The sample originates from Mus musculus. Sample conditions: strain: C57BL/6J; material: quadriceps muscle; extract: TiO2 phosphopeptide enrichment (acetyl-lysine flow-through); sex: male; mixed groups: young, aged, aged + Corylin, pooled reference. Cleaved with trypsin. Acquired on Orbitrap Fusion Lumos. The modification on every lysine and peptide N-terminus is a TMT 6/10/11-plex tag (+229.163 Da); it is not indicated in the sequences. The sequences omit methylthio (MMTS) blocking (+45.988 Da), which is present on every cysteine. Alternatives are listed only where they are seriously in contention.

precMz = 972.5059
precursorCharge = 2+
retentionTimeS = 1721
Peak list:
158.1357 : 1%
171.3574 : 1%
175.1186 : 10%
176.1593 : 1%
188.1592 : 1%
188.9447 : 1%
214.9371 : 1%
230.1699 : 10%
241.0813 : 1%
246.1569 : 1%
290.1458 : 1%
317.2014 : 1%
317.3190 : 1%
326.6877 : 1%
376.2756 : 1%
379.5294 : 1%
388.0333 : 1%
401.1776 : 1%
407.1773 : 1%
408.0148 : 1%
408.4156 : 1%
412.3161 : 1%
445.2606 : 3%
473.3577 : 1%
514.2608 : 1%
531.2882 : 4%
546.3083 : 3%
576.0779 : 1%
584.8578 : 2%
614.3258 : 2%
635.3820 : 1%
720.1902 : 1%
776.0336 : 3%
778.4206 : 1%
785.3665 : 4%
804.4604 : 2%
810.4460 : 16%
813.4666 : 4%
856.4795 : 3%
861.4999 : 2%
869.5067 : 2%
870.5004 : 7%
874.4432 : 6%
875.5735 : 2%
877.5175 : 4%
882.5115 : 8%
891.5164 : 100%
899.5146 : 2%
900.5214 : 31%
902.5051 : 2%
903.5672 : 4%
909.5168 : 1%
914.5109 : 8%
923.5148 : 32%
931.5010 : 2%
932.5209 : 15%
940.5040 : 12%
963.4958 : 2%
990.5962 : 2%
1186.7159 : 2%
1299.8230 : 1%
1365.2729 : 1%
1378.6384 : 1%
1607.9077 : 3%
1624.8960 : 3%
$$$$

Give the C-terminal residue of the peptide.
Arginine, written R.

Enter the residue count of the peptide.
12 residues.

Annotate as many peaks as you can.
175.12 (y1) | 230.17 (intact tag) | 290.15 (y2) | 317.20 (b1) | 401.18 (y3-NH3) | 445.26 (b2) | 514.26 (y4-NH3) | 531.29 (y4) | 546.31 (b3) | 584.86 (b7-H3PO4 2+) | 614.33 (y5-CH4SO) | 810.45 (y7-CH4SO) | 874.44 (y7) | 875.57 (a4) | 903.57 (b4) | 923.51 (precursor-H3PO4 2+) | 940.50 (precursor-CH4SO 2+) | 963.50 (precursor-H2O 2+)

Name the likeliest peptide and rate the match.
SQTKS(+79.97)PVM(+15.99)LQDR (firm)